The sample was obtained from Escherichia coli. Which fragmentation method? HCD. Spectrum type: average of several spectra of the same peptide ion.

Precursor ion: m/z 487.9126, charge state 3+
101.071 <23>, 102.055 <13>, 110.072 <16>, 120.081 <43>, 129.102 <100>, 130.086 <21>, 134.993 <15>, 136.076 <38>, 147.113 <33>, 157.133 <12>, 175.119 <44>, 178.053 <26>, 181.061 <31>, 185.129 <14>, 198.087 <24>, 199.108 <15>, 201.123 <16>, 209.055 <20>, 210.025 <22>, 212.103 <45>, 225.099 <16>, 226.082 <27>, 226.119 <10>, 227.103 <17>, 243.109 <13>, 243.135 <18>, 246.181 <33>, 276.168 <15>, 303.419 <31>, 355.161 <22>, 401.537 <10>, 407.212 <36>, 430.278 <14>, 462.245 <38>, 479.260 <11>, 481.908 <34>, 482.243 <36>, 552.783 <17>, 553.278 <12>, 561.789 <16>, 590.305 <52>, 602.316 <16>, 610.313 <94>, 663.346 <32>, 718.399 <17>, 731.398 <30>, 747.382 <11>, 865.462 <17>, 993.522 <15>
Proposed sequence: QNPEQFKQWTR, probability 99%
PTMs: none | Monoisotopic mass: 1460.7161 Da | Matched intensity: 53% | Cleavages seen: 9 of 10 | Order not shown by the fragments: Q1-N2
Peak assignments: 610.313 y9²⁺, 590.305 y4, 212.103 internal NP, 175.119 y1, 120.081 Imm-F, 462.245 y3, 407.212 y9³⁺, 482.243 parent-NH3³⁺, 481.908 parent-H2O³⁺, 226.082 b2-NH3, 101.071 a1, 355.161 internal PEQ, 718.399 y5, 865.462 y6, 227.103 internal PE, 552.783 y8-H2O²⁺, 561.789 y8²⁺, 225.099 b2-H2O, 199.108 internal PE-CO, 276.168 y2, 993.522 y7, 102.055 Imm-E, 243.109 b2, 553.278 y8-NH3²⁺